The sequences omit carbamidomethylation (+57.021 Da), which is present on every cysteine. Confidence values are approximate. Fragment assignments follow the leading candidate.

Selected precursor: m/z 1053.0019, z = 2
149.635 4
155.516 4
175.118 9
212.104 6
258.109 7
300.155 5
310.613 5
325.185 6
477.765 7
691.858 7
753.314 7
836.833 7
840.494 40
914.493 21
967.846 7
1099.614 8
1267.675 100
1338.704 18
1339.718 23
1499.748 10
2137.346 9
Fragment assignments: 175.118 y1 | 840.494 y8 | 1267.675 y12 | 1338.704 y13 | 300.155 b3 | 212.104 int PGG | 1339.718 y13 13C
Call: LGECFCAPACVPGGDIILR (0.90)
PTMs: only the fixed ones | Share of listed intensity explained: 65% | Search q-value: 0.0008 | Protein match: Uncharacterized protein (MEDL_38592, A0A8S3T8Q2) | Observed mass: 2103.989 Da

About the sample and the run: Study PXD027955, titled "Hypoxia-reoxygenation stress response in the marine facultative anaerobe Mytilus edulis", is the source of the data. The sample was obtained from Mytilus edulis. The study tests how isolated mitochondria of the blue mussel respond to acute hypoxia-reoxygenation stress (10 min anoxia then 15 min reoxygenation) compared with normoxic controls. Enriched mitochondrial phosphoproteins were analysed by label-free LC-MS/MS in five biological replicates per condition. Sample conditions: material: digestive gland mitochondria; extract: phosphoprotein enrichment; treatment: normoxic control. Peptides were produced with trypsin as the protease. For these measurements the instrument was Q Exactive.